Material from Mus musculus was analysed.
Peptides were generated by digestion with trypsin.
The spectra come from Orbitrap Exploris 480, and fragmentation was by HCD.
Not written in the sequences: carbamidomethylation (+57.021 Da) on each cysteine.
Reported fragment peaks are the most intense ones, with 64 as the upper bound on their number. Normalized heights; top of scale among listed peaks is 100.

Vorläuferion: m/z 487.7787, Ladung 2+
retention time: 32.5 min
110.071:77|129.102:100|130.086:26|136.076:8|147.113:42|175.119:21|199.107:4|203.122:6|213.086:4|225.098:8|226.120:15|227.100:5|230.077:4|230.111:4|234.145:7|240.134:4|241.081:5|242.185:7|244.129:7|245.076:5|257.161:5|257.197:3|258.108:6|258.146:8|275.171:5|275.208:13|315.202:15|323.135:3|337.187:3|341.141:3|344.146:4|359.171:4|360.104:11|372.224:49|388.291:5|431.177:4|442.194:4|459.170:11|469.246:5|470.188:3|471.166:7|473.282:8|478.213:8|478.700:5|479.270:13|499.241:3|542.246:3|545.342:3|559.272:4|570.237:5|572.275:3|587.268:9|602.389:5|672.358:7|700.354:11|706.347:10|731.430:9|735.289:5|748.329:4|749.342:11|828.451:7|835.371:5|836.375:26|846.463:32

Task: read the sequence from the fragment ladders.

The precursor is at m/z 487.7787, its charge is 2+, and its neutral mass is 973.543 Da.

y ions, from the C-terminus, starting at water plus a proton (19.018):
y1 147.113: +128.095 = K
y2 275.208: +128.095 = K
y3 388.291: +113.083 = L/I
y5 602.389: +214.098 = a gap that fits D + V (order open)
y6 731.430: +129.041 = E
y7 846.463: +115.033 = D
From the end of the y ladder to the whole peptide (MH+): 128.09 = K

b series from the N-terminal end, starting value H+ (1.007):
b2 244.129: +243.122 = a gap that fits D + K, or R + S (order open)
b? 587.268: +343.139 = residues left unassigned
b? 700.354: +113.086 = L/I
b? 828.451: +128.097 = K
Interval from the last b ion to the full peptide (MH+ less H2O): 128.09 = K

That gives KDE<214.098>LKK; these steps do not settle the rest. L stands for leucine or isoleucine, which have the same mass.

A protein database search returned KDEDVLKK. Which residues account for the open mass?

- DV: calculated 214.095, observed 214.098
Peptide mass: 973.544 Da (calculated).

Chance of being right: 0.99
What each peak is: 147.113 -> y(1)+; 275.208 -> y(2)+; 388.291 -> y(3)+; 602.389 -> y(5)+; 731.430 -> y(6)+; 846.463 -> y(7)+; 244.129 -> b(2)+; 587.268 -> b(5)+; 700.354 -> b(6)+; 828.451 -> b(7)+; 129.102 -> y(1)-H2O+; 130.086 -> y(1)-NH3+; 257.197 -> y(2)-H2O+; 226.120 -> b(2)-H2O+; 227.100 -> b(2)-NH3+; 470.188 -> b(4)-H2O+; 471.166 -> b(4)-NH3+; 570.237 -> b(5)-NH3+; 559.272 -> a(5)+; 672.358 -> a(6)+; 479.270 -> precursor-NH3++; 344.146 -> int(EDV); 360.104 -> int(DED); 459.170 -> int(DEDV)